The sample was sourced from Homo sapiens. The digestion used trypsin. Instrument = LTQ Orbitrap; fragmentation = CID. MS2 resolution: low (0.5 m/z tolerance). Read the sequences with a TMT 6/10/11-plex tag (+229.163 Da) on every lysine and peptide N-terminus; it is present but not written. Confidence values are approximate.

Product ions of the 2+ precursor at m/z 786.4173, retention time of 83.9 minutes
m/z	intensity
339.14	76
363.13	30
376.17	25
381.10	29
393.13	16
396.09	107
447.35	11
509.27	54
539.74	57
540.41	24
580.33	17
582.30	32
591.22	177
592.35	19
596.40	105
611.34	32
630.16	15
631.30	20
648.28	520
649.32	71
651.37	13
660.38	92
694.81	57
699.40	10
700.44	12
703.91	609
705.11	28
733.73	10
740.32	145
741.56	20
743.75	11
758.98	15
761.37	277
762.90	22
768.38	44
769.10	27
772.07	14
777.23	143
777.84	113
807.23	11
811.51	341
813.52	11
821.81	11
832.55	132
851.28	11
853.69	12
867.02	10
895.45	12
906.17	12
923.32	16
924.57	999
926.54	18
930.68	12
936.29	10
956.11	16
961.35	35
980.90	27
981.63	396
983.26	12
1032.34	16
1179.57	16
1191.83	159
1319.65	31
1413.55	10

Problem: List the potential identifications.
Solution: YFAEALGPLQSF
Conf.: 99%

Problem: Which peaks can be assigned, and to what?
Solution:
- b6, 924.57
- y6, 648.28
- b7, 981.63
- b5, 811.51
- y7, 761.37
- y5, 591.22
- b9, 1191.83
- b4, 740.32
- p-H2O++, 777.23
- y8, 832.55
- y6 isotope, 649.32
- y9, 961.35
- b3, 611.34
- b10, 1319.65
- y3-H2O, 363.13
- y3, 381.10
- b2, 540.41
- y5 isotope, 592.35

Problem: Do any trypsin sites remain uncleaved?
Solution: No missed sites.

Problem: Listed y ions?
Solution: y3, y5, y6, y7, y8 and y9.